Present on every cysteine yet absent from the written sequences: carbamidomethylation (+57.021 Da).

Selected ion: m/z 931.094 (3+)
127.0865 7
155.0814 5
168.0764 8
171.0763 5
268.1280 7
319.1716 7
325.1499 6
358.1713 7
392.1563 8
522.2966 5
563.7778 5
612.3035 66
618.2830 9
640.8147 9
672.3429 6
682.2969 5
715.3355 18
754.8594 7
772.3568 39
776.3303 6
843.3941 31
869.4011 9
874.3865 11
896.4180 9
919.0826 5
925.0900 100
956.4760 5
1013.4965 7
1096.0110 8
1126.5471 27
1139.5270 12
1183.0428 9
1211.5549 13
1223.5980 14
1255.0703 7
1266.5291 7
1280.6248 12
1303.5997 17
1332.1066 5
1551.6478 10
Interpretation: QGPSGSSGERGP[+15.9949]P[+15.9949]GPMGPP[+15.9949]GLAGPP[+15.9949]GESGR
Estimated confidence: 65%
Not ruled out: none of these 35%
Precursor neutral mass: 2790.260 Da
Interpreted peaks: internal-GP-CO = 127.09; internal-GP = 155.08; b2-H2O = 168.08; internal-GP[+15.9949] = 171.08; internal-P[+15.9949]GP = 268.13; y3 = 319.17; internal-GPP[+15.9949]G = 325.15; y7²⁺ = 358.17; y12²⁺ = 563.78; y13²⁺ = 612.30; y6 = 618.28; y14²⁺ = 640.81; b15-NH3²⁺ = 682.30; y7 = 715.34; y16²⁺ = 754.86; y8 = 772.36; b17-NH3²⁺ = 776.33; y9 = 843.39; y28³⁺ = 869.40; y19²⁺ = 896.42; parent-H2O³⁺ = 925.09; y10 = 956.48; y11 = 1013.50; y23²⁺ = 1096.01; y12 = 1126.55; y24²⁺ = 1139.53; y25²⁺ = 1183.04; y26²⁺ = 1211.55; y13 = 1223.60; y27²⁺ = 1255.07; b14-NH3 = 1266.53; y14 = 1280.62; y28²⁺ = 1303.60; y29²⁺ = 1332.11; b17-NH3 = 1551.65

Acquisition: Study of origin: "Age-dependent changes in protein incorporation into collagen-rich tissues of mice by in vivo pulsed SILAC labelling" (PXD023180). The sample is from Mus musculus. Recorded for this sample: treatment: pulsed SILAC heavy lysine diet. Proteins were subjected to digestion with trypsin. Peptides were fragmented with HCD.